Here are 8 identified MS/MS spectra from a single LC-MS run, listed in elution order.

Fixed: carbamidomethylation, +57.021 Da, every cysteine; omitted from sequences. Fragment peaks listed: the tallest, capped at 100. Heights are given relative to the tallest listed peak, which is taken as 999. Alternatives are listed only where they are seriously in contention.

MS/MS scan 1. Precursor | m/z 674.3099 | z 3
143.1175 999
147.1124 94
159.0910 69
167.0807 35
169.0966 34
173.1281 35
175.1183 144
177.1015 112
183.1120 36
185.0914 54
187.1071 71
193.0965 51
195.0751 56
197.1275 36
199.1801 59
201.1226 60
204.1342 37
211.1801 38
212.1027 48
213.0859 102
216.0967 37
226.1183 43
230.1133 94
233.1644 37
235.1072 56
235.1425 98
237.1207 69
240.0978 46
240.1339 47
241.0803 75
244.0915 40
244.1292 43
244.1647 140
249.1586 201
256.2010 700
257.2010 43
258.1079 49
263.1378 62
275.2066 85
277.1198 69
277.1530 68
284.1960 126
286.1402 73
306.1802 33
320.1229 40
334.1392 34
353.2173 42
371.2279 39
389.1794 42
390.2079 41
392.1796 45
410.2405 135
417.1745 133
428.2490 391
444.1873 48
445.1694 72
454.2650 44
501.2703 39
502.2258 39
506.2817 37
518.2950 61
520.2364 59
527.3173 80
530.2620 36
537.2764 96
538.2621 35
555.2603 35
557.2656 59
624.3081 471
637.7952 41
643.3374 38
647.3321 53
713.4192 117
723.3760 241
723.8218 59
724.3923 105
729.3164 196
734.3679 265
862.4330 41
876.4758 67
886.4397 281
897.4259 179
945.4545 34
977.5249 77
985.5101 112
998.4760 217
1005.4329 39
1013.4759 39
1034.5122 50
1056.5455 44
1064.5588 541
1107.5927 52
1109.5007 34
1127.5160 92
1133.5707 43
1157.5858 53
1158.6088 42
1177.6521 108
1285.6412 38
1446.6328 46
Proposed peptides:
1. QEGFIGDFETYSENEKK: 0.99
Formula: C89H129N21O33 | Measured neutral mass: 2019.908 Da | Order not shown by the fragments: Q1-E2, G3-I5, G6-D7, N14-E15
Ion assignments: 147.1124: y(1), 230.1133: a(2), 240.0978: b(2)-H2O, 241.0803: b(2)-NH3, 258.1079: b(2), 275.2066: y(2), 444.1873: b(4)-H2O, 445.1694: b(4)-NH3, 501.2703: y(4)-NH3, 518.2950: y(4), 555.2603: y(9)-H2O^2, 557.2656: b(5)-H2O, 637.7952: y(10)^2, 647.3321: y(5), 723.8218: y(12)^2, 729.3164: b(7)-H2O, 734.3679: y(6), 897.4259: y(7), 998.4760: y(8), 1005.4329: b(9)-H2O, 1109.5007: y(9)-H2O, 1127.5160: y(9), 1446.6328: y(12)
Likely co-fragmented peptide: IYDVDKQTAVYVSFNTR (3+), giving 175.1183: y(1), 277.1530: b(2), 390.2079: y(3), 392.1796: b(3), 537.2764: y(4), 624.3081: y(5), 723.3760: y(6), 862.4330: b(7), 886.4397: y(7), 985.5101: y(8), 1034.5122: b(9), 1056.5455: y(9), 1157.5858: y(10), 1285.6412: y(11)

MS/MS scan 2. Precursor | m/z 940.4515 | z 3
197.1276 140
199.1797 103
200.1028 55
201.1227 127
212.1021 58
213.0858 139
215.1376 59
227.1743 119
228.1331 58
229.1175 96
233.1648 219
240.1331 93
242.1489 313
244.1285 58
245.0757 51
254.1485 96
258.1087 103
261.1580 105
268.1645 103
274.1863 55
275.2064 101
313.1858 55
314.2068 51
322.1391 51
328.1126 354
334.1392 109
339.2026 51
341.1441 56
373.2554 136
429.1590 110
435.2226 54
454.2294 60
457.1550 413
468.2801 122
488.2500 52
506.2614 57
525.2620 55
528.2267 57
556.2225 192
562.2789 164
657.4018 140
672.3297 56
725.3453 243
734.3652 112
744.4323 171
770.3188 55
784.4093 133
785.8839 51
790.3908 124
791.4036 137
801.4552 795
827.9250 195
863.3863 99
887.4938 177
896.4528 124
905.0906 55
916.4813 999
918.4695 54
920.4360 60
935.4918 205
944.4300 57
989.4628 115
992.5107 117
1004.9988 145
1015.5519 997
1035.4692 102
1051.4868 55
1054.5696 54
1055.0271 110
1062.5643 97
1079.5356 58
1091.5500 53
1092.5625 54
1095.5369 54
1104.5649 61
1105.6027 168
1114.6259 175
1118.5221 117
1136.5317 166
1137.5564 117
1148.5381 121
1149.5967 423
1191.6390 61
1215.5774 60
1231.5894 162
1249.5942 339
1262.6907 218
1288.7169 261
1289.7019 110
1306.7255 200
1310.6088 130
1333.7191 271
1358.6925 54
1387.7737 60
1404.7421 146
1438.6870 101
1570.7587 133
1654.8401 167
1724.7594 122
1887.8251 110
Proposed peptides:
1. IFDEKTADDLTPDDEVVDGSGNIVVR: 0.90
Formula: C120H191N31O47 | Measured neutral mass: 2818.333 Da | Order not shown by the fragments: I1-F2, D3-T6, A7-D8, P12-D13, D14-E15, G21-I23, V25-R26
Ion assignments: 233.1648: a(2), 261.1580: b(2), 274.1863: y(2), 328.1126: int PDD, 373.2554: y(3), 429.1590: int TPDD, 457.1550: int PDDE, 556.2225: int PDDEV, 657.4018: y(6), 734.3652: b(6), 744.4323: y(7), 785.8839: y(15)^2, 801.4552: y(8), 916.4813: y(9), 920.4360: b(8), 1015.5519: y(10), 1035.4692: b(9), 1114.6259: y(11), 1148.5381: b(10), 1231.5894: b(11)-H2O, 1249.5942: b(11), 1358.6925: y(13), 1570.7587: y(15)

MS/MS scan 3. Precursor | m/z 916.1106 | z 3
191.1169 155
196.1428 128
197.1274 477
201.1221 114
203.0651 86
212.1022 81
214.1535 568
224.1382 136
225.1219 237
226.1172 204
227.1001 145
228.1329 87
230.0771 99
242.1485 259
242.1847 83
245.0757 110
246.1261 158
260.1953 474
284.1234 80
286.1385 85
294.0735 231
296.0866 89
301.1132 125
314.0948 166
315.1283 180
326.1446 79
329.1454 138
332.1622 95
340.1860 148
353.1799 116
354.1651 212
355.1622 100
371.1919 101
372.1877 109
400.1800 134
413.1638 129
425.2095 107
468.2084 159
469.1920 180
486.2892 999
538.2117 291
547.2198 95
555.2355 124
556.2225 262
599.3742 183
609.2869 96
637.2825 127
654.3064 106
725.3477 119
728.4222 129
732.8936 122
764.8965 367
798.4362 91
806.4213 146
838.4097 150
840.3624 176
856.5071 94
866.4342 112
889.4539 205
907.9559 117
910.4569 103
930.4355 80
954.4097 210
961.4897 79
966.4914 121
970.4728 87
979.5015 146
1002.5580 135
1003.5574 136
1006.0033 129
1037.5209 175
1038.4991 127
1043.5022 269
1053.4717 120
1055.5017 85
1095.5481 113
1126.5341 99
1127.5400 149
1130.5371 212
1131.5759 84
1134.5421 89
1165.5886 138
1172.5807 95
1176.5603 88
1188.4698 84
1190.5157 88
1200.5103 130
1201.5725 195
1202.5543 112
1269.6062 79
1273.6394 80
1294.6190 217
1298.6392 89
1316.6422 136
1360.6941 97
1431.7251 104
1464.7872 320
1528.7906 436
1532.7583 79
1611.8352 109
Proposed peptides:
1. QLEDSVADNVM[+15.9949]PAEDM[+15.9949]IKEIPELK: 0.90
Formula: C116H192N28O44S2 | Measured neutral mass: 2745.310 Da | Order not shown by the fragments: Q1-L2, D4-V10, E14-I17, P21-E22, L23-K24
Ion assignments: 214.1535: a(2), 224.1382: b(2)-H2O, 225.1219: b(2)-NH3, 242.1485: b(2), 242.1847: y(2)-H2O, 260.1953: y(2), 286.1385: int VAD, 301.1132: int ADN, 329.1454: int DNV, 340.1860: int EIP, 353.1799: b(3)-H2O, 354.1651: b(3)-NH3, 371.1919: b(3), 400.1800: int VADN, 413.1638: int PAED, 468.2084: b(4)-H2O, 469.1920: b(4)-NH3, 486.2892: y(4), 555.2355: b(5)-H2O, 556.2225: b(5)-NH3, 599.3742: y(5), 654.3064: b(6)-H2O, 725.3477: b(7)-H2O, 728.4222: y(6), 732.8936: y(13)-CH4SO^2, 764.8965: y(13)^2, 838.4097: y(14)^2, 840.3624: b(8)-H2O, 856.5071: y(7), 954.4097: b(9)-H2O, 1053.4717: b(10)-H2O, 1200.5103: b(11)-H2O, 1360.6941: y(11), 1431.7251: y(12), 1464.7872: y(13)-CH4SO, 1528.7906: y(13)

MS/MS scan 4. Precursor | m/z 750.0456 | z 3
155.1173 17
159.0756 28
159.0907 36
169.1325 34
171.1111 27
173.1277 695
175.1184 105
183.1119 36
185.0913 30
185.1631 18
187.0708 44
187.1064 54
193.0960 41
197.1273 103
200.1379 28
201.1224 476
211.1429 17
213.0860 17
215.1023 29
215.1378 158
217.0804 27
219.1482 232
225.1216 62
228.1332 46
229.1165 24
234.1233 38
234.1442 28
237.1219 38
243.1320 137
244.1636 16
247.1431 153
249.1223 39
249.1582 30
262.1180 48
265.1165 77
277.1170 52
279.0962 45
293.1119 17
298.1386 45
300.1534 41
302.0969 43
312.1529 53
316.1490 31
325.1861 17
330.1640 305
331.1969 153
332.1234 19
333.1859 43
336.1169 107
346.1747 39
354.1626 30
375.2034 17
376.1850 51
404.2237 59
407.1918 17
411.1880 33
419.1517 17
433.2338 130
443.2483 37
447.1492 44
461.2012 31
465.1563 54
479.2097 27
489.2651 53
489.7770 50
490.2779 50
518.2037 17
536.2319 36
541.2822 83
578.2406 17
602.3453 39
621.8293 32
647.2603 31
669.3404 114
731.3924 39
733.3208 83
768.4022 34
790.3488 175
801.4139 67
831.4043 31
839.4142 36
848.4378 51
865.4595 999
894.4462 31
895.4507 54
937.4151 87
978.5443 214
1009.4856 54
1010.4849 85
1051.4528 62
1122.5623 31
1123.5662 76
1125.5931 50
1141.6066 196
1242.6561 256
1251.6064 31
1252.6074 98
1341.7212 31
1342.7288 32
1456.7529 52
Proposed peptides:
1. SLELEGYDVTYLPVQHATGR: 0.99
Formula: C100H154N26O33 | Measured neutral mass: 2247.115 Da | Order not shown by the fragments: S1-L2, E5-Y7, T18-G19
Ion assignments: 159.0756: int TG, 169.1325: int PV-CO, 173.1277: a(2), 175.1184: y(1), 183.1119: b(2)-H2O, 187.0708: int EG, 187.1064: int DV-CO, 197.1273: int PV, 200.1379: int VQ-CO, 201.1224: b(2), 211.1429: int LP, 215.1023: int DV, 215.1378: int LE-CO, 225.1216: int LE-H2O, 228.1332: int VQ, 237.1219: int TY-CO, 243.1320: int LE, 265.1165: int TY, 279.0962: int YD, 298.1386: int DVT-H2O, 300.1534: int LEG, 312.1529: b(3)-H2O, 316.1490: int DVT, 325.1861: int PVQ, 330.1640: b(3), 333.1859: y(3), 336.1169: int GYD, 404.2237: y(4), 433.2338: y(8)^2, 443.2483: b(4), 465.1563: int EGYD, 479.2097: int YDVT, 489.7770: y(9)^2, 490.2779: y(9)^2 13C, 541.2822: y(5), 621.8293: y(11)^2, 669.3404: y(6), 768.4022: y(7), 848.4378: y(8)-NH3, 865.4595: y(8), 978.5443: y(9), 1141.6066: y(10), 1242.6561: y(11), 1341.7212: y(12), 1342.7288: y(12) 13C, 1456.7529: y(13)
Likely co-fragmented peptide: VFEIDYELGTPSK (2+), giving 234.1442: y(2), 247.1431: b(2), 331.1969: y(3), 376.1850: b(3), 489.2651: b(4), 602.3453: y(6), 731.3924: y(7), 1009.4856: b(8), 1122.5623: y(10), 1251.6064: y(11)

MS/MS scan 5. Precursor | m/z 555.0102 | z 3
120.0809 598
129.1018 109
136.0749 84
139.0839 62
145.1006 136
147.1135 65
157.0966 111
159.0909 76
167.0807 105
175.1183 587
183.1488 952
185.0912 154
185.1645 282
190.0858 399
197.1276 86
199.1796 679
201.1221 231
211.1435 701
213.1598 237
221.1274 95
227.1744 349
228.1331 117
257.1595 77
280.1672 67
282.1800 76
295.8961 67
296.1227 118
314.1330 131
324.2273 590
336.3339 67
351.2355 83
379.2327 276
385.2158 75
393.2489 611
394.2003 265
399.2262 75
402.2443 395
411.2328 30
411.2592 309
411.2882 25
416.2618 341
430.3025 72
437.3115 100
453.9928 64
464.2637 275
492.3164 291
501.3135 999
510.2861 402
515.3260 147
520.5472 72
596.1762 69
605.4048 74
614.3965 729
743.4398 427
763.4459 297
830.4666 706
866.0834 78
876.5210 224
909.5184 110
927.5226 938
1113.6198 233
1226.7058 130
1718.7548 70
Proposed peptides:
1. ILPILSVPSEIVQVR: 0.99
Formula: C77H135N19O21 | Measured neutral mass: 1662.009 Da | Order not shown by the fragments: S6-V7, Q13-V14
Ion assignments: 157.0966: int PS-CO, 167.0807: int PS-H2O, 175.1183: y(1), 183.1488: int LP-CO, 185.0912: int PS, 185.1645: int IV-CO, 197.1276: int VP, 199.1796: a(2), 201.1221: int LS, 211.1435: int LP, 213.1598: int IV, 227.1744: b(2), 228.1331: int VQ, 257.1595: y(2)-NH3, 296.1227: int PSE-H2O, 314.1330: int PSE, 324.2273: b(3), 385.2158: y(3)-NH3, 402.2443: y(3), 411.2592: int PILS, 437.3115: b(4), 464.2637: y(8)^2, 501.3135: y(4), 614.3965: y(5), 743.4398: y(6), 830.4666: y(7), 909.5184: y(8)-H2O, 927.5226: y(8), 1113.6198: y(10), 1226.7058: y(11)

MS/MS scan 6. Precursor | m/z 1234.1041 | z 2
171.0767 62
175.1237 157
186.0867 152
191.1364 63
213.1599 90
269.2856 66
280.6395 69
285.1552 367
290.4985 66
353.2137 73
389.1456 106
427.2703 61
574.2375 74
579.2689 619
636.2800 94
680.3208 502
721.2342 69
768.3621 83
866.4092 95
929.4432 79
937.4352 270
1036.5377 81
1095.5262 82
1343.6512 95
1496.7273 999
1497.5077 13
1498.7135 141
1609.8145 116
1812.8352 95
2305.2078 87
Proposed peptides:
1. GQVLEESDLPLSYVAWTPCFR: 0.90
Formula: C112H167N27O34S | Measured neutral mass: 2466.194 Da | Order not shown by the fragments: G1-Q2, L4-D8, P10-V14, A15-W16, P18-R21
Ion assignments: 186.0867: b(2), 213.1599: int VL, 285.1552: b(3), 579.2689: y(4), 680.3208: y(5), 937.4352: y(7), 1496.7273: y(12), 1609.8145: y(13)

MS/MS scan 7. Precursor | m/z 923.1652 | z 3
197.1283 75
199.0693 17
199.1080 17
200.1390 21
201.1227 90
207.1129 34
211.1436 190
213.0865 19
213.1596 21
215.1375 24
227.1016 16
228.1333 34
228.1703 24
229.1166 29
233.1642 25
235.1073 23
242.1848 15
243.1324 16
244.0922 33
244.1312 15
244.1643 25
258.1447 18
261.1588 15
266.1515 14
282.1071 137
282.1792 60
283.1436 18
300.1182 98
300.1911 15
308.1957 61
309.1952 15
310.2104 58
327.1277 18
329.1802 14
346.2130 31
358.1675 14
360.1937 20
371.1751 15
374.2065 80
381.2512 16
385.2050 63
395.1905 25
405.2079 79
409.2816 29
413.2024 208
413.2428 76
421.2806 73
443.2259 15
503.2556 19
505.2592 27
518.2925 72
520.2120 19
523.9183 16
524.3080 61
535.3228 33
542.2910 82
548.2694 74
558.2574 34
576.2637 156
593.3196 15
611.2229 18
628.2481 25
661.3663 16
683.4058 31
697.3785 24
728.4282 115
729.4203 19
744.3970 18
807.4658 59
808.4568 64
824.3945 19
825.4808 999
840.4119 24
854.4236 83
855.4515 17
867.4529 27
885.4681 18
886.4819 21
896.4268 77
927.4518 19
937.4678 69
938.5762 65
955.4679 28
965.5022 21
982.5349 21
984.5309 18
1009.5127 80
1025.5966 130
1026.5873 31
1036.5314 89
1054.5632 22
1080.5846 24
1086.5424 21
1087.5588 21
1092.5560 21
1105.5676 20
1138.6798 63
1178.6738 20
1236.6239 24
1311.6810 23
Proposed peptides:
1. DSPLYPVIVDSNETVLSLPPIINGSK: 0.90
Formula: C125H203N29O41 | Measured neutral mass: 2766.474 Da | Order not shown by the fragments: D1-P3, P6-I8, D10-V15, S17-L18, P20-I21, N23-K26
Ion assignments: 197.1283: int PV, 200.1390: int IN-CO, 201.1227: int TV, 211.1436: int PL, 213.1596: int VI, 228.1333: int IN, 244.0922: int NE, 282.1071: b(3)-H2O, 282.1792: int VLS-H2O, 300.1182: b(3), 300.1911: int VLS, 308.1957: int LPP, 310.2104: int PVI, 360.1937: int YPV, 374.2065: int PLY, 385.2050: a(4), 395.1905: b(4)-H2O, 405.2079: y(4), 409.2816: int PVIV, 413.2024: b(4), 413.2428: y(8)^2, 421.2806: int LPPI, 518.2925: y(5), 524.3080: int PVIVD, 535.3228: int PPIIN, 548.2694: a(5), 558.2574: b(5)-H2O, 576.2637: b(5), 683.4058: int PLYPVI, 728.4282: y(7), 807.4658: y(8)-H2O, 808.4568: y(8)-NH3, 825.4808: y(8), 867.4529: b(8)-H2O, 885.4681: b(8), 984.5309: b(9), 1025.5966: y(10), 1138.6798: y(11)

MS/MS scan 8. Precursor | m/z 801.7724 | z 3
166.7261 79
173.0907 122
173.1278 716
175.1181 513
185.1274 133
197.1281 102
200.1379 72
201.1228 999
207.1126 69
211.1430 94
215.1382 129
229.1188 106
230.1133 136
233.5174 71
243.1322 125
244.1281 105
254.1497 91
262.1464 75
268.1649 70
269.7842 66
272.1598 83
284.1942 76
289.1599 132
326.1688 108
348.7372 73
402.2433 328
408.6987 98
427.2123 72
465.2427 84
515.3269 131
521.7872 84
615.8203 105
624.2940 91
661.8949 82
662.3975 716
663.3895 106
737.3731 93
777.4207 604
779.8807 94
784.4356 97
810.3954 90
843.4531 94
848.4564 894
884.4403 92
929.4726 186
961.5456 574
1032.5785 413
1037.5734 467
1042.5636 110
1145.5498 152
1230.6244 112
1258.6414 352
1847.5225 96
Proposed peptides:
1. SLEPFGDRATALLALADFIINR: 0.99
Formula: C109H175N29O32 | Measured neutral mass: 2402.295 Da | Order not shown by the fragments: S1-L2, F5-A11
Ion assignments: 173.0907: int AT, 173.1278: a(2), 175.1181: y(1), 185.1274: int AL, 201.1228: b(2), 215.1382: int LE-CO, 243.1322: int LE, 244.1281: int ATA, 289.1599: y(2), 402.2433: y(3), 427.2123: b(4), 515.3269: y(4), 662.3975: y(5), 777.4207: y(6), 848.4564: y(7), 961.5456: y(8), 1032.5785: y(9), 1037.5734: y(19)^2, 1145.5498: b(11), 1258.6414: b(12)

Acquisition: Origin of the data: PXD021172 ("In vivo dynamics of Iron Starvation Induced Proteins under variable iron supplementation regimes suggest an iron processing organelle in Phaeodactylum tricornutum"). The sample was taken from Phaeodactylum tricornutum. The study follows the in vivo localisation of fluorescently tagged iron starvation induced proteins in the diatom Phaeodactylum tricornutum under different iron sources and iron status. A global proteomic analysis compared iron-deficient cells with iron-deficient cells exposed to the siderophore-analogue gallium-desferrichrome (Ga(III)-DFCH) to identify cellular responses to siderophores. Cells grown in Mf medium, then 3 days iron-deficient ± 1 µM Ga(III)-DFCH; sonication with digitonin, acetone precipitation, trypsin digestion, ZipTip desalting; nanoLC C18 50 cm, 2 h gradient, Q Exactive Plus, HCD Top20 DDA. Sample conditions: material: cells. Protease for the digest: trypsin. Recorded on Q Exactive Plus.